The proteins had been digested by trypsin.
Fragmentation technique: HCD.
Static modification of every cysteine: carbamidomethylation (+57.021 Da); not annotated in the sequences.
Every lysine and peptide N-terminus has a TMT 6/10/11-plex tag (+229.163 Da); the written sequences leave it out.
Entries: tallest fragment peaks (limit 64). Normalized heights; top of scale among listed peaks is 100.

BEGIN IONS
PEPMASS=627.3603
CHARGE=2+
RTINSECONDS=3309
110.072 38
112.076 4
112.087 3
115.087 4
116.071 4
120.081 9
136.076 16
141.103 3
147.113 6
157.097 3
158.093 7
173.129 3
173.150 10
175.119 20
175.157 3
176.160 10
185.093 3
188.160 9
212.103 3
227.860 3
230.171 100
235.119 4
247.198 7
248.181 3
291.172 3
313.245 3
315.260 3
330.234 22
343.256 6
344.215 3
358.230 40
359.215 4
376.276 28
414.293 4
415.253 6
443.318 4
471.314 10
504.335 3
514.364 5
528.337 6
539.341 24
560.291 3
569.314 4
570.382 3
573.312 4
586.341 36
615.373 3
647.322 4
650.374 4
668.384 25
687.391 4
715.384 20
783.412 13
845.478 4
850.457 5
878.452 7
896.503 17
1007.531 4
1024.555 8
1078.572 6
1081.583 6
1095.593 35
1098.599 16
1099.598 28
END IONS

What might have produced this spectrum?
* AAVDEYK [fairly confident, 90%]

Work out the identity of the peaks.
y1	376.28
y2	539.34
y3	668.38
y4	783.41
b3	471.31
b4	586.34
b5	715.38
b6	878.45
y3-H2O	650.37
a3	443.32
a5	687.39
a6	850.46
imm. Y	136.08
whole tag	230.17

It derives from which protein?
Cilia- and flagella-associated protein 45 (Dmel\CG5062, Q9W4E4), residues 312 to 318 (shared; other genes: 1).

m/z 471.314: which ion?
m/z 471.314 is labelled b3, which refers to the first 3 residues (AAV), charge 1+.

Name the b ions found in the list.
b3, b4, b5 and b6.